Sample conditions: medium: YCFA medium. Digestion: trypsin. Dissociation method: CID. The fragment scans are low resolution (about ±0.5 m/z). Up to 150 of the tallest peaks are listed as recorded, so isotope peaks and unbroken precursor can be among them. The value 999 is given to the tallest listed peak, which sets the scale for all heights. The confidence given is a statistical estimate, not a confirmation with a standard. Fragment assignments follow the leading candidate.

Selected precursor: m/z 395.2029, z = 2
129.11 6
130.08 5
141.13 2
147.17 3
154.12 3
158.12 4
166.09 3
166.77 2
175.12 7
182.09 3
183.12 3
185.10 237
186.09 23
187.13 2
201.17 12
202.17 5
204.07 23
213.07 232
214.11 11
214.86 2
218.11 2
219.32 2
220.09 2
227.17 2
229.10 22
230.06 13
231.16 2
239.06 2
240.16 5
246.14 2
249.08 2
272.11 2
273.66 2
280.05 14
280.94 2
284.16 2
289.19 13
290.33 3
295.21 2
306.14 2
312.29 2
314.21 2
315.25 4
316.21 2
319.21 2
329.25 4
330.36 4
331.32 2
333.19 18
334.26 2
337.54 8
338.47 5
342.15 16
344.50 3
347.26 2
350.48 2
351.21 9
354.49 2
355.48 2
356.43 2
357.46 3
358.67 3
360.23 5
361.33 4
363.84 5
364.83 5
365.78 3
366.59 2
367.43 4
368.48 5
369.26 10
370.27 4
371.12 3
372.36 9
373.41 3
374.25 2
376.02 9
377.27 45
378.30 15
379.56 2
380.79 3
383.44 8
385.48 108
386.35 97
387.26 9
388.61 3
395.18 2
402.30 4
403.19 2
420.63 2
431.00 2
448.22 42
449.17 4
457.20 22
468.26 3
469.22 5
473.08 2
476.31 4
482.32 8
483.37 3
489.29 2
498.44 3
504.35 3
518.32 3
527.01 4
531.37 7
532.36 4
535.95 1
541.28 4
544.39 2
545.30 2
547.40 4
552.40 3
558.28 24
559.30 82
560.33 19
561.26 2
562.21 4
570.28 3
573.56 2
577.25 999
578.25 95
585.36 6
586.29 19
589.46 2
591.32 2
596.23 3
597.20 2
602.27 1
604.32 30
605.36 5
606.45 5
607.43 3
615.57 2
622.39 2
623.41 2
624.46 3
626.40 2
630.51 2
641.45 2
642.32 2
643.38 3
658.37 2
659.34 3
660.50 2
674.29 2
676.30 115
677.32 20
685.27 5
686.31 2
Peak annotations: 185.10 a2 | 204.07 y2 | 213.07 b2 | 448.22 y4 | 449.17 y4 isotope | 457.20 b4 | 558.28 a5 | 559.30 y5-H2O | 560.33 y5-H2O isotope | 577.25 y5 | 578.25 y5 isotope | 676.30 y6 | 677.32 y6 isotope
Assignment: IVEDEGK, 0.99
Mods: none
Chemical formula: C33H56N8O14
Explained intensity: 69%
Bonds covered: 5 of 6
Protein: Alpha-glucosidase (SAMN02745229_02844, A0A1M5ZZ77)
Location: 241-247
Measured neutral mass: 788.391 Da
Order not shown by the fragments: G6-K7